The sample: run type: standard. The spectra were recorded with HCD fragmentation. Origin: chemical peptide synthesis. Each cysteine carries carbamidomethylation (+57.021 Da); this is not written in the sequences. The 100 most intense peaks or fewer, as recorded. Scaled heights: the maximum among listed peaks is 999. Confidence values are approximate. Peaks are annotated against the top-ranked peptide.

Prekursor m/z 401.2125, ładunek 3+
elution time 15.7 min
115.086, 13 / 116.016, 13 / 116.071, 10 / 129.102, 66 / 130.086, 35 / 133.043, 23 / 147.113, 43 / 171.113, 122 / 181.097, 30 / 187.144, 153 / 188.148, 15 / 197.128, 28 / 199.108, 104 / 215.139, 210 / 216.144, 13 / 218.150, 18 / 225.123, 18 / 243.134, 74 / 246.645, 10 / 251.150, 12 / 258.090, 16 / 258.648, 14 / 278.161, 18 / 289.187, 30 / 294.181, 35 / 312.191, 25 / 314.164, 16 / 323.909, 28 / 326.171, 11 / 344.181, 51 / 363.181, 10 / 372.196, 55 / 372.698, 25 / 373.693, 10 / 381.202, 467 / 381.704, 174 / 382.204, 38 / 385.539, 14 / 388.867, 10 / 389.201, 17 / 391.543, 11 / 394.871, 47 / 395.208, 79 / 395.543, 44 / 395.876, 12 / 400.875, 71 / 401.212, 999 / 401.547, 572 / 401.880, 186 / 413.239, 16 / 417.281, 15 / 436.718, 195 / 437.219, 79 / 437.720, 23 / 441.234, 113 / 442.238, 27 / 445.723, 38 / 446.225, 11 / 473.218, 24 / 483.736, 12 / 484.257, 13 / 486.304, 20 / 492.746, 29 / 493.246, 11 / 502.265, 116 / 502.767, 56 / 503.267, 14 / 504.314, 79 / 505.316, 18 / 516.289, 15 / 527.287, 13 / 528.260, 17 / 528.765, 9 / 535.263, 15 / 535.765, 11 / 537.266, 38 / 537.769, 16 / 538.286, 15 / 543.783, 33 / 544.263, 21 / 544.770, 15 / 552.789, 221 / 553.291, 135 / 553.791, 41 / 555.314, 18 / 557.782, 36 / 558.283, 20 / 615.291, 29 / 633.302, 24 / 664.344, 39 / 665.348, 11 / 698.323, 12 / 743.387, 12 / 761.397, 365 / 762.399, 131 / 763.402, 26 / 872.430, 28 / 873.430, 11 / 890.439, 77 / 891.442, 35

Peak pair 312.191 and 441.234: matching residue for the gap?
With a residue mass of 129.043, glutamate (E) matches the gap of 129.043.

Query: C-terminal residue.
Residue: lysine (K).

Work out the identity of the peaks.
y1-H2O: 129.102
y1-NH3: 130.086
imm(C(cam)): 133.043
y1: 147.113
a2: 171.113
b2-H2O: 181.097
internal TL-CO: 187.144
internal TL-CO isotope: 188.148
internal TL-H2O: 197.128
b2: 199.108
internal TL: 215.139
internal TL isotope: 216.144
y2: 218.150
internal LE-H2O: 225.123
internal LE: 243.134
internal PC: 258.090
y3: 289.187
b3-H2O: 294.181
b3: 312.191
internal TLE-H2O: 326.171
internal TLE: 344.181
y7-H2O^2+: 372.196
y7-H2O^2+ isotope: 372.698
y7^2+: 381.202
y7^2+ isotope: 381.704
y7^2+ 2nd isotope: 382.204
precursor-H2O^3+: 395.208
precursor-H2O^3+ isotope: 395.543
precursor-H2O^3+ 2nd isotope: 395.876
precursor^3+: 401.212
precursor^3+ isotope: 401.547
precursor^3+ 2nd isotope: 401.880
a4: 413.239
y4: 417.281
y8-H2O^2+: 436.718
y8-H2O^2+ isotope: 437.219
y8-H2O^2+ 2nd isotope: 437.720
b4: 441.234
b4 isotope: 442.238
y8^2+: 445.723
y8^2+ isotope: 446.225
internal PCSK: 473.218
b9-H2O^2+: 483.736
y5-H2O: 486.304
b9^2+: 492.746
b9^2+ isotope: 493.246
y9^2+: 502.265
y9^2+ isotope: 502.767
y9^2+ 2nd isotope: 503.267
y5: 504.314
y5 isotope: 505.316
b10^2+: 528.260
b10^2+ isotope: 528.765
b5: 538.286
y10-H2O^2+: 543.783
y10^2+: 552.789
y10^2+ isotope: 553.291
y10^2+ 2nd isotope: 553.791
internal PCSKAA: 615.291
y6: 664.344
y6 isotope: 665.348
b6: 698.323
y7-H2O: 743.387
y7: 761.397
y7 isotope: 762.399
y7 2nd isotope: 763.402
y8-H2O: 872.430
y8-H2O isotope: 873.430
y8: 890.439
y8 isotope: 891.442

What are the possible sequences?
1) PTLEPCSKAAK - 99%

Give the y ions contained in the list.
y1, y2, y3, y4, y5, y6, y7, y8, y9 and y10.